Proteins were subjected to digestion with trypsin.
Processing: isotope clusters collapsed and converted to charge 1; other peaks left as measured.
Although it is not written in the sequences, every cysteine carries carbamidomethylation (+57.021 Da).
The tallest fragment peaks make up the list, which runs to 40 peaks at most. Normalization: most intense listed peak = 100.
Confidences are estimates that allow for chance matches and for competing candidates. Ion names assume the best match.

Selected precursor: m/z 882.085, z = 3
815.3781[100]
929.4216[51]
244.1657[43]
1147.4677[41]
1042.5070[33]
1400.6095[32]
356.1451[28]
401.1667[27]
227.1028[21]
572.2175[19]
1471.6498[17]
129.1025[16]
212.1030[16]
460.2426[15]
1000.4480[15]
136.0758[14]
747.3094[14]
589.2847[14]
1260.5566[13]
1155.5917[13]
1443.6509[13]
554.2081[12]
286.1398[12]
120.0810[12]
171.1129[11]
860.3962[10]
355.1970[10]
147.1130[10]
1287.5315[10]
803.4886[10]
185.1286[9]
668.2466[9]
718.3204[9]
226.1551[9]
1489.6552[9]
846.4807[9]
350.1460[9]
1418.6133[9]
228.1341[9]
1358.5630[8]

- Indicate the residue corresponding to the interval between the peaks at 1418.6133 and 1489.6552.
  Measured gap 71.0419 versus residue mass 71.0371: a match to alanine (A).

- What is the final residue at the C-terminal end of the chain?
  Lysine, written K.

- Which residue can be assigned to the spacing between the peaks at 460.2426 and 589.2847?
  For a gap of 129.0421, the match is glutamate (E), with residue mass 129.0426.

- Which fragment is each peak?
  129.1025 y1-H2O, 136.0758 Y immonium, 147.1130 y1, 171.1129 b2, 185.1286 internal-AL, 212.1030 internal-NP, 226.1551 y2-H2O, 227.1028 internal-PE, 228.1341 internal-LN, 244.1657 y2, 286.1398 b3, 350.1460 internal-PN(deam)H, 355.1970 y3-H2O, 356.1451 internal-PEE, 401.1667 b4, 460.2426 y4, 572.2175 internal-PEESE, 589.2847 y5, 718.3204 y6, 747.3094 internal-PN(deam)HYYA, 815.3781 y7, 929.4216 y8, 1042.5070 y9, 1147.4677 b10, 1155.5917 y10, 1260.5566 b11, 1400.6095 b13-H2O, 1418.6133 b13, 1471.6498 b14-H2O, 1489.6552 b14

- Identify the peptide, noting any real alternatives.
  LGDDPN(deam)HYYALGTALLNPEESEPK
Confidence in the match: 0.90
Other contenders: none

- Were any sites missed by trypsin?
  None were missed.

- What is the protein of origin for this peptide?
  DNA damage-binding protein 1 (LOC118275635, A0A9R0DQB9, Spodoptera frugiperda), residues 818 to 841; the same sequence is also encoded elsewhere (other genes: 1).

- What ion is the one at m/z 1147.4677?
  At m/z 1147.4677: b10, corresponding to the first 10 residues (LGDDPNHYYA), charge 1+.